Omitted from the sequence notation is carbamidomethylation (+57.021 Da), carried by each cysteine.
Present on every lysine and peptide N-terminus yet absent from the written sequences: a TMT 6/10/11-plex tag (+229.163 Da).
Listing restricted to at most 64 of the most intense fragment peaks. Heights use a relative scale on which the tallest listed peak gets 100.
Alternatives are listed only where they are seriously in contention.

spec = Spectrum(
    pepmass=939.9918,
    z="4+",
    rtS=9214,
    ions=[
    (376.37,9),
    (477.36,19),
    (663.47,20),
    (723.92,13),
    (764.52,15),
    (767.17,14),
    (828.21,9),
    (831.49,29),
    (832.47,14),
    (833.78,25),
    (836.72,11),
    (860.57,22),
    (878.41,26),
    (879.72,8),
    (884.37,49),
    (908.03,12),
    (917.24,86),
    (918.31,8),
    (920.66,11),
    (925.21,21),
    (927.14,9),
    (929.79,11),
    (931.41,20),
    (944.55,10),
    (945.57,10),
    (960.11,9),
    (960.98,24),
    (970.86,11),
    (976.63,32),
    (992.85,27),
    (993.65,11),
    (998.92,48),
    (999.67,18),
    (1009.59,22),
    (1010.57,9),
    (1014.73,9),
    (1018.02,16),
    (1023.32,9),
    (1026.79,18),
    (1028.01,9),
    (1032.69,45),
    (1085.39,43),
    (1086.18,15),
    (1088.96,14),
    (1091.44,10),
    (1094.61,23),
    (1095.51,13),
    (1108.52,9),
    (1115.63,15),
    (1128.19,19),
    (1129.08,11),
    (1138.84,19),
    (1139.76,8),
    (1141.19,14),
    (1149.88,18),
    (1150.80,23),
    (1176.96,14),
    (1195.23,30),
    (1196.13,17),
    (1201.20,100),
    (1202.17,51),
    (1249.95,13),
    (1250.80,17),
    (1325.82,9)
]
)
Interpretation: no peptide assigned
Neutral mass: 3755.938 Da

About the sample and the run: The sample was sourced from Homo sapiens. Proteins were digested with trypsin. Spectra were acquired by CID fragmentation; the instrument was Orbitrap Fusion Lumos. Expect fragment mass errors of up to 0.5 m/z.